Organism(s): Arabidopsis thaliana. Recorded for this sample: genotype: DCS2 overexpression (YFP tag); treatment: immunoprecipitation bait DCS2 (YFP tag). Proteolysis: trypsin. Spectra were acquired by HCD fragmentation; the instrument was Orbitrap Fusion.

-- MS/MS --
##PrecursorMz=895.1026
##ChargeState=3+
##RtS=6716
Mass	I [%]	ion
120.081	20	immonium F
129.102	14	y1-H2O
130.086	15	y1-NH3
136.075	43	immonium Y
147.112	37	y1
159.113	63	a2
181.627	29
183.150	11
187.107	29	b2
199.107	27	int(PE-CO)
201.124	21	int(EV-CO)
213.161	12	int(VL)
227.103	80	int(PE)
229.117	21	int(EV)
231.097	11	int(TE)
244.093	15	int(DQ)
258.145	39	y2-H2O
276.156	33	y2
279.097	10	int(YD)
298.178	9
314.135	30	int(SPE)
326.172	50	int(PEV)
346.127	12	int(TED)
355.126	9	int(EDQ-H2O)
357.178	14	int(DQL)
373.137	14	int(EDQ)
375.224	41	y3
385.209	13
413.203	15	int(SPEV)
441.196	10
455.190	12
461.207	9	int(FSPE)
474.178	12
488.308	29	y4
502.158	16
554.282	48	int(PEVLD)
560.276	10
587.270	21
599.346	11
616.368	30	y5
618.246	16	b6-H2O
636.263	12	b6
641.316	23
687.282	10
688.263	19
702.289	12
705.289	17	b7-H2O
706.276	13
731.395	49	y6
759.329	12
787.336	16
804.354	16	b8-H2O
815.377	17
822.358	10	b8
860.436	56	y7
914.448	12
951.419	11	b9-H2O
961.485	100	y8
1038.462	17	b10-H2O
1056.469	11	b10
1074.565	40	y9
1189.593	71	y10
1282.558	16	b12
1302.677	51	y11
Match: SVYDNGSVFSPEVLDLTEDQLVEK 99%
Mods: none
Peptide ends: one end was not made by the enzyme